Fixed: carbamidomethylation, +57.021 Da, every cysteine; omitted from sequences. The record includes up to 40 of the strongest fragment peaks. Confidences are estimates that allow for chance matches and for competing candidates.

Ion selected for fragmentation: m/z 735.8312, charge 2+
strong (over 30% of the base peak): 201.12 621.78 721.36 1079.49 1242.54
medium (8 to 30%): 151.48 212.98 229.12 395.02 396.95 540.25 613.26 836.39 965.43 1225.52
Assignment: DIYNEDTGRMEK - highly likely
Intensity explained: 87%
Order not shown by the fragments: D1-I2, T7-K12
Peak labels:
201.12: a2
1079.49: y9
621.78: y10^2
721.36: y6
1242.54: y10
229.12: b2
613.26: y10-NH3^2
836.39: y7
1225.52: y10-NH3
965.43: y8
540.25: y9^2

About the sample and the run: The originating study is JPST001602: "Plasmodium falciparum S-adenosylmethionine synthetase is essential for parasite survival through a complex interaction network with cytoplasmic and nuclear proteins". Sample conditions: organism: Plasmodium falciparum; strain: NF54; extract: streptavidin pull-down of biotinylated proteins; method: nanoLC-MS/MS Orbitrap Exploris 480 DDA positive mode. Digestion enzyme: trypsin. Acquired with HCD fragmentation.